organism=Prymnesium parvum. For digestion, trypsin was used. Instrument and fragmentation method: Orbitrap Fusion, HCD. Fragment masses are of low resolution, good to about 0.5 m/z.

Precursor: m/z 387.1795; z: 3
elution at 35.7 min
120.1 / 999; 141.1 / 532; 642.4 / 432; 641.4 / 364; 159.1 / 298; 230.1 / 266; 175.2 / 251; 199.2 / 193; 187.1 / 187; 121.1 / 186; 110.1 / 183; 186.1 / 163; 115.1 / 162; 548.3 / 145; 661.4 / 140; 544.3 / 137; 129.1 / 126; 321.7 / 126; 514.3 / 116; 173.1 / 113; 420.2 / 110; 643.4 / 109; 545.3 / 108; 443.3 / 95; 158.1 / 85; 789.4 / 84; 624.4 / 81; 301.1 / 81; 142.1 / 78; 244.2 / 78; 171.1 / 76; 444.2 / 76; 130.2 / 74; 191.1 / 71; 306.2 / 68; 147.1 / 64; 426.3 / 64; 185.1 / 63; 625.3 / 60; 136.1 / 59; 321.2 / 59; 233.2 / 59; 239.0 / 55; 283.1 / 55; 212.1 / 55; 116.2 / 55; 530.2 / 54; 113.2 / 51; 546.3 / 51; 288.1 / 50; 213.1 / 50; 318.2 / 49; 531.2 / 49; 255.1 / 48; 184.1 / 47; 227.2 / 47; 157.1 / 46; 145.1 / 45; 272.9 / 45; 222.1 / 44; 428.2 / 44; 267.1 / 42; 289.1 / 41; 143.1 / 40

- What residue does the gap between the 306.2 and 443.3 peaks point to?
  Delta = 137.1; match: histidine (H) (residue mass 137.1).

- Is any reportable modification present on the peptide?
  No, nothing to report.

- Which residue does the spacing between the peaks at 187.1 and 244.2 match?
  Observed difference: 57.1. Matching residue: glycine (G). Residue mass: 57.0.

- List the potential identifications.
  ADGGAFPTHMR
Probability correct: 0.99

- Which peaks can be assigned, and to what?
  120.1	imm F
641.4	y5
159.1	a2
175.2	y1
187.1	b2
110.1	imm H
544.3	y4
443.3	y3
158.1	y1-NH3
624.4	y5-NH3
301.1	b4
244.2	b3
306.2	y2
426.3	y3-NH3
321.2	y5++

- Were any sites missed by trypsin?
  Missed sites: 0.

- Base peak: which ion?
  The m/z 120.1 peak is imm F, meaning the immonium ion of phenylalanine.

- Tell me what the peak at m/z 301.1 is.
  Peak at m/z 301.1, assigned b4: the first 4 residues (ADGG), charge 1+.

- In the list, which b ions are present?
  b2, b3 and b4.